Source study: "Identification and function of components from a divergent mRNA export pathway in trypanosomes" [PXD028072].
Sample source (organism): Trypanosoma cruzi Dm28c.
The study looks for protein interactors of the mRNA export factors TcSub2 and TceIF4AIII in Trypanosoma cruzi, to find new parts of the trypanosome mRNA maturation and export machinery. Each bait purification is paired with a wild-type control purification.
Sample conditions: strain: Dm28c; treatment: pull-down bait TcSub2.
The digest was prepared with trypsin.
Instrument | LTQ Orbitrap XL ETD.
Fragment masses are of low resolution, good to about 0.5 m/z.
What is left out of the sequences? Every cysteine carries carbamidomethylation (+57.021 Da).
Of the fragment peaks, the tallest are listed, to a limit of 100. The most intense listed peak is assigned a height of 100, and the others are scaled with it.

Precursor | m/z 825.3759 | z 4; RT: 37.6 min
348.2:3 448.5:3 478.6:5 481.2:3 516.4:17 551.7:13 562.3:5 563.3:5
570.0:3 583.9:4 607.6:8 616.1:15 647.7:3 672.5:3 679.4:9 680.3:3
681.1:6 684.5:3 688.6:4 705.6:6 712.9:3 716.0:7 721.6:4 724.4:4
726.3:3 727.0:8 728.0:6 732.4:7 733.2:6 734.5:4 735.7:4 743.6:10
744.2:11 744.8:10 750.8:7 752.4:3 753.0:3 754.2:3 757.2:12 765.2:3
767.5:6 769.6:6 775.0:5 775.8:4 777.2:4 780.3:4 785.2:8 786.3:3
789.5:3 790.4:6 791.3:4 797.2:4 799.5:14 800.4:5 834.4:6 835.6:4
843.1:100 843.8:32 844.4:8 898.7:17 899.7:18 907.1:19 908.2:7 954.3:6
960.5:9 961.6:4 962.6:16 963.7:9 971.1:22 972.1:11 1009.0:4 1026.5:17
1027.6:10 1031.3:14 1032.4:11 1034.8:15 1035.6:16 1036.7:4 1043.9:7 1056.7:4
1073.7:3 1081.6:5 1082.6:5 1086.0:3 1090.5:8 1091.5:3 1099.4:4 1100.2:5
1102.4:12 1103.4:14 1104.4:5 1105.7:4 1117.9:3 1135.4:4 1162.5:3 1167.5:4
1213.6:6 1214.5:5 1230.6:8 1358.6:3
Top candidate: M[+15.9949]FAHGGDPMAAQQQQPGVM[+15.9949]APTSGQPHQFSK (0.80); else MFAHGGDPM[+15.9949]AAQQQQPGVM[+15.9949]APTSGQPHQFSK (0.10)
Ion assignments (top candidate): y11 = 1213.6 | y16++ = 843.1 | y17++ = 907.1 | y18++ = 971.1 | b7 = 732.4 | b9 = 960.5 | b10 = 1031.3 | b10++ = 516.4 | b11 = 1102.4 | b11++ = 551.7 | b12++ = 616.1 | b13 = 1358.6 | b14++ = 744.2 | b9 isotope = 961.6 | b10 isotope = 1032.4